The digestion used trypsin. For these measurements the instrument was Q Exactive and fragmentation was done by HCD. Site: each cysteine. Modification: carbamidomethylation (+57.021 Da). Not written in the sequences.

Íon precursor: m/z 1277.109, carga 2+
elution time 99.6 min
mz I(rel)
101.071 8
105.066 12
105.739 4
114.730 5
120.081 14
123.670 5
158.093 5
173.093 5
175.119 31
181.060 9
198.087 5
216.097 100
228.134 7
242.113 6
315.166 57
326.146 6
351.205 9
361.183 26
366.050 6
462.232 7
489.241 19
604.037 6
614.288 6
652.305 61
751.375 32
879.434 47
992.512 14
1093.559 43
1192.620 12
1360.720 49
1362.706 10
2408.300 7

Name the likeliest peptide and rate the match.
- SQVFSTADDNQPAVTIQVYQGER (confidence 0.99)

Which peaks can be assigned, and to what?
216.097 -> b_2, 652.305 -> y_5, 315.166 -> b_3, 1360.720 -> y_12, 879.434 -> y_7, 1093.559 -> y_9, 751.375 -> y_6, 175.119 -> y_1, 361.183 -> y_3, 489.241 -> y_4, 120.081 -> Imm-F, 992.512 -> y_8, 1192.620 -> y_10, 101.071 -> Imm-Q, 228.134 -> internal QV, 462.232 -> b_4, 173.093 -> internal TA, 158.093 -> y_1-NH3, 198.087 -> b_2-H2O

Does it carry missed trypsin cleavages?
None.

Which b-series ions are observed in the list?
b2, b3 and b4.

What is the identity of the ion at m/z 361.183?
The ion y_3 gives the peak at m/z 361.183; it corresponds to the last 3 residues (GER), charge 1+.

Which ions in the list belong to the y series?
y1, y3, y4, y5, y6, y7, y8, y9, y10 and y12.